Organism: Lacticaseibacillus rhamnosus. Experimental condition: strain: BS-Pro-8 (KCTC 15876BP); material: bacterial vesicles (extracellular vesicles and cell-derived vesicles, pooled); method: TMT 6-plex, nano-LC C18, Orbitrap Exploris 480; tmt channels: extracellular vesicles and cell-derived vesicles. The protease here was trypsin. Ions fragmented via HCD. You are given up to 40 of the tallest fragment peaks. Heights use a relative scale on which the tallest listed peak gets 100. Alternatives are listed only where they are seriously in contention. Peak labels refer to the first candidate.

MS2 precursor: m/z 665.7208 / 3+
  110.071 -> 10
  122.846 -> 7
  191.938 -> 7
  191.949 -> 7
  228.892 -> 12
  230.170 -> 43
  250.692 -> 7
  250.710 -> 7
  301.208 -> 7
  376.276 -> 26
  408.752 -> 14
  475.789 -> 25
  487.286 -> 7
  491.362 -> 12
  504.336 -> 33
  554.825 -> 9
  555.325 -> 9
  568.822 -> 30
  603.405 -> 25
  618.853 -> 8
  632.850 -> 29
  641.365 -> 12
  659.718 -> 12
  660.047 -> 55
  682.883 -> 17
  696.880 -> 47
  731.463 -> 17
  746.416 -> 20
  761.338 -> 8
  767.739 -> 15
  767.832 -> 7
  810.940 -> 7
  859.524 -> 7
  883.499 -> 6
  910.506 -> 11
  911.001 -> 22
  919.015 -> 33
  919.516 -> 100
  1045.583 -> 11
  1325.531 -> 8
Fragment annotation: cleaved tag = 230.170, b1 = 301.208, y1 = 376.276, b4++ = 475.789, y2 = 504.336, b6++ = 568.822, y3 = 603.405, b7++ = 632.850, prec-H2O+++ = 659.718, prec-NH3+++ = 660.047, b8++ = 696.880, y4 = 731.463, b9++ = 746.416, y5 = 859.524, y7 = 1045.583
Proposed peptide: [TMT6plex]-AK[TMT6plex]YEGEQQVQK[TMT6plex] (99%)
Mods: a TMT 6/10/11-plex tag on the N-terminus, a TMT 6/10/11-plex tag on K2 and a TMT 6/10/11-plex tag on K11; Monoisotopic mass: 1994.1405 Da; Precursor mass error: +0.0 ppm; Intensity explained: 52%; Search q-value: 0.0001; Residues whose order the peaks leave open: K2-E4, G5-E6